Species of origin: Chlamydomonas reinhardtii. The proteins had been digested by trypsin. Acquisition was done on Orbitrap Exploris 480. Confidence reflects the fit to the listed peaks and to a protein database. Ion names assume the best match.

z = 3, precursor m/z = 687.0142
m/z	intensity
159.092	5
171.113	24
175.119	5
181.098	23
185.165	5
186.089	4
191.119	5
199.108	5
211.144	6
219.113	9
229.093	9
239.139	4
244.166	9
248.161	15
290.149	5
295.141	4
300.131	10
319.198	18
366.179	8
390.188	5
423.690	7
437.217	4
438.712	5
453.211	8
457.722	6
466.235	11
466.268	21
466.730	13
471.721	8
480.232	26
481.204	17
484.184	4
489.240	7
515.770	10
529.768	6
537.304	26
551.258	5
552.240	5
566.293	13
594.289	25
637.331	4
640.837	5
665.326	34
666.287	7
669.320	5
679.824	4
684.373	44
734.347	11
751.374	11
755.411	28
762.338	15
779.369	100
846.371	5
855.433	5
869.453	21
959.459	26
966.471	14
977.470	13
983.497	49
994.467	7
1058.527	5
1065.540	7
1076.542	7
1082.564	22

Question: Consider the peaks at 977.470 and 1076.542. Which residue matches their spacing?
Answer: The difference is 99.072, which corresponds to valine (V), residue mass 99.068.

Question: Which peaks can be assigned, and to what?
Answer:
248.161  y(2)+
319.198  y(3)+
466.268  y(4)+
537.304  y(5)+
684.373  y(6)+
755.411  y(7)+
869.453  y(8)+
983.497  y(9)+
1082.564  y(10)+
640.837  y(12)++
481.204  b(4)+
594.289  b(5)+
665.326  b(6)+
779.369  b(7)+
390.188  b(7)++
438.712  b(8)++
977.470  b(9)+
489.240  b(9)++
1076.542  b(10)+
966.471  y(9)-NH3+
1065.540  y(10)-NH3+
762.338  b(7)-NH3+
959.459  b(9)-H2O+
480.232  b(9)-H2O++
1058.527  b(10)-H2O+
529.768  b(10)-H2O++
679.824  b(13)-NH3++
453.211  a(4)+
566.293  a(5)+
637.331  a(6)+
751.374  a(7)+
171.113  PT-CO internal
181.098  PT-H2O internal
186.089  AN internal
191.119  AF-CO internal
199.108  PT internal
219.113  AF internal
229.093  NN internal
290.149  AFA internal
300.131  NNA internal
366.179  DHL internal
437.217  DHLA internal

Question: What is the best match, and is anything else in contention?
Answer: LDDHLANPTVNNAFAFATK [0.99]

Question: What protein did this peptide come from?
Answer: Chlorophyll a-b binding protein of LHCII type I, chloroplastic (cabII-1, P14273), residues 230 to 248; the same sequence is also encoded elsewhere (other genes: 2).